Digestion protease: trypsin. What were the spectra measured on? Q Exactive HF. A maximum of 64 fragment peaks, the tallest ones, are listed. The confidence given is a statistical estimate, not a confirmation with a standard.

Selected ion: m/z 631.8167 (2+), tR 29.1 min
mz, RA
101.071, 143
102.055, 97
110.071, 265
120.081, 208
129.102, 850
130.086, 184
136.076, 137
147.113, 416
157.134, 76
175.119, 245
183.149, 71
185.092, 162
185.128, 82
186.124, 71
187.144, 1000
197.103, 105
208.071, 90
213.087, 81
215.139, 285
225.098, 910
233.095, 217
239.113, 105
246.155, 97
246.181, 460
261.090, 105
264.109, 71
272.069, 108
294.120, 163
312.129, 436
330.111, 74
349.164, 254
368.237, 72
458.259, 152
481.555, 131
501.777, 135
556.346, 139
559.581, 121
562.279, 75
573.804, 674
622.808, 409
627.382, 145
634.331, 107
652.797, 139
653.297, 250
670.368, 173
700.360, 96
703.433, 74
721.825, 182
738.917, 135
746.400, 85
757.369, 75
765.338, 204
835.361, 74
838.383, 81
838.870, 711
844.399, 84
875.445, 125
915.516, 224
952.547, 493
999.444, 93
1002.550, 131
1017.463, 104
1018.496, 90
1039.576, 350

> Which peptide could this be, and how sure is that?
EMSPDLKTDVK
Posterior probability: 99%

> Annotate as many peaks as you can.
102.055 [a1], 129.102 [y1-H2O], 130.086 [y1-NH3], 147.113 [y1], 233.095 [a2], 246.181 [y2], 261.090 [b2], 330.111 [b3-H2O], 458.259 [y8²⁺], 501.777 [y9²⁺], 622.808 [precursor-H2O²⁺], 703.433 [y6], 915.516 [y8], 999.444 [b9-H2O], 1002.550 [y9], 1017.463 [b9]
Likely also present: SHSPIDAPVGGVK, charge 2, m/z 632.34; its peaks: 225.098 [b2], 312.129 [b3], 556.346 [y6], 627.382 [y7], 952.547 [y10], 1018.496 [b11], 1039.576 [y11]